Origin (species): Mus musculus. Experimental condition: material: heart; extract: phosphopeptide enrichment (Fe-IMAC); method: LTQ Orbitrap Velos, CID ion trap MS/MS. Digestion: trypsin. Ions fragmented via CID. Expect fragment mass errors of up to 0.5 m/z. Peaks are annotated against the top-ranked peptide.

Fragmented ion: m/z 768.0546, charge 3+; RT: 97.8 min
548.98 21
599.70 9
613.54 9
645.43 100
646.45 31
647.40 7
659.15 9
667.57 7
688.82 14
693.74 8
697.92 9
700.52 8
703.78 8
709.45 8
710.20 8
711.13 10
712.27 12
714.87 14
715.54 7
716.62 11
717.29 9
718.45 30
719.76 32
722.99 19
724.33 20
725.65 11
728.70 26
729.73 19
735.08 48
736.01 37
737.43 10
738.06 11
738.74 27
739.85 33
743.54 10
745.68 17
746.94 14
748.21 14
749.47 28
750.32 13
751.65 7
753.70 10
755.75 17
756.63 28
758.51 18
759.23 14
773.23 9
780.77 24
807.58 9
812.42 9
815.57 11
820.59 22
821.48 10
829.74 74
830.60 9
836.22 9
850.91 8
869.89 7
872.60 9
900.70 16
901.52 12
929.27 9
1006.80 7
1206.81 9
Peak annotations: 645.43 = y5, 758.51 = y6, 900.70 = y8, 548.98 = y10^2, 599.70 = y11^2, 1206.81 = b11, 737.43 = b14^2, 773.23 = b15^2, 807.58 = b8-H3PO4, 780.77 = b16-H3PO4^2, 829.74 = b16^2 or y7, 646.45 = y5+i, 901.52 = y8+i
Top hit: SKPS(+79.97)PQLSAETPVAALPEFPR, probability 35% or SKPSPQLSAET(+79.97)PVAALPEFPR, probability 25% or SKPSPQLS(+79.97)AETPVAALPEFPR, probability 15% or S(+79.97)KPSPQLSAETPVAALPEFPR, probability 10%
These differ only in where the modification sits.
Protein: Tensin-1 (Tns1, E9Q0S6)
Protein positions: 844-864